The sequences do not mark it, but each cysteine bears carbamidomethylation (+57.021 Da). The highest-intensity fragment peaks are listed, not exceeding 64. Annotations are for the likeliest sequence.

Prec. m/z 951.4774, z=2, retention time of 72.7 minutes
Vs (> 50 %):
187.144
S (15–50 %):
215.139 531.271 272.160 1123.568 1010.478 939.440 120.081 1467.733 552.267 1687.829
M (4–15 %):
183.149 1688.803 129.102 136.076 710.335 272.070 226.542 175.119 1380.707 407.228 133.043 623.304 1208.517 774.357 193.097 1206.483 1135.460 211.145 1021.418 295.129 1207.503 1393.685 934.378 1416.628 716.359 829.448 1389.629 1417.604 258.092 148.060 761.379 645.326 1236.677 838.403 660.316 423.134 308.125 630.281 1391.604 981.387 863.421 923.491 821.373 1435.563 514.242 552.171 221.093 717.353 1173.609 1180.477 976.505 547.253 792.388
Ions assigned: 120.081 = immonium F | 136.076 = immonium Y | 148.060 = y1+ | 187.144 = a2+ | 193.097 = int GY-CO | 215.139 = b2+ | 221.093 = int GY | 272.160 = b3+ | 295.129 = y2+ | 308.125 = int GYS | 552.267 = y4+ | 623.304 = y5+ | 710.335 = y6+ | 761.379 = b8-H2O+ | 821.373 = y7-NH3+ | 939.440 = y8+ | 1010.478 = y9+ | 1123.568 = y10+ | 1380.707 = y13+ | 1467.733 = y14+ | 1687.829 = y16+
Top candidate: TIGYSGSILATQSAKEFE (prob. 99%)
Chemical formula: C84H132N20O30
Mass error: -0.8 ppm
Share of listed intensity explained: 53%
Bond coverage: 12 of 17
Protein: Uncharacterized protein (Ferpe_1343, H9UD27)
Organism: Fervidobacterium pennivorans
Measured neutral mass: 1900.940 Da
Cleavage: one end was not made by the enzyme

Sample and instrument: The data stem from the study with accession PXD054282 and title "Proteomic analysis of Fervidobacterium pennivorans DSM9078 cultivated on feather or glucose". Species of origin: Fervidobacterium pennivorans DSM 9078. The sample: strain: DSM 9078; genome: CP003260. The protease used was trypsin. These spectra were measured on Orbitrap Exploris 480.